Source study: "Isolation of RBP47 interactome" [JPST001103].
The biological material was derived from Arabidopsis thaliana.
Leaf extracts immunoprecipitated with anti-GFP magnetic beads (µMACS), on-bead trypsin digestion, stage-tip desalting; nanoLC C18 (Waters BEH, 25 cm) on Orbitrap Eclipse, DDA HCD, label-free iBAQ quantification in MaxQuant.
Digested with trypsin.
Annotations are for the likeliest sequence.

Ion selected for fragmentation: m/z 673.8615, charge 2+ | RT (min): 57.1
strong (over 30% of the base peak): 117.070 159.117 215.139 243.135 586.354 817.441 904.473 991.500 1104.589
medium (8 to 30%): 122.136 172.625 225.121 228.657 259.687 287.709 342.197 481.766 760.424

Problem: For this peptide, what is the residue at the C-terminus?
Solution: K, lysine.

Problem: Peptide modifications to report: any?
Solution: No, there is none to report.

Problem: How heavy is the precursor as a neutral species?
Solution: With 1.00728 as the proton mass, (m/z − 1.00728) × 2 = 1345.708 Da.

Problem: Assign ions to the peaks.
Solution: 586.354: y5, 760.424: y7 +SS, 817.441: y8 +G, 904.473: y9 +S, 991.500: y10 +S, 1104.589: y11 +L, 243.135: b2 +EL, 225.121: b2-H2O, 215.139: a2

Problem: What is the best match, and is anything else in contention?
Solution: ELLSSGSSPTQLK (near certain, 99%)

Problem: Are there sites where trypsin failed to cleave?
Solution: Count: 0.

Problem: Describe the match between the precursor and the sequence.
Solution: Taking 673.8617 as the calculated m/z, the error equals -0.3 ppm.

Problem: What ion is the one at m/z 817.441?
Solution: The ion y8 gives the peak at m/z 817.441; it corresponds to the last 8 residues (GSSPTQLK), charge 1+.

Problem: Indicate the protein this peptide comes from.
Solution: Probable eukaryotic translation initiation factor 5-1 (At1g36730, Q9C8F1), residues 298 to 310; number of other genes with the same peptide: 2.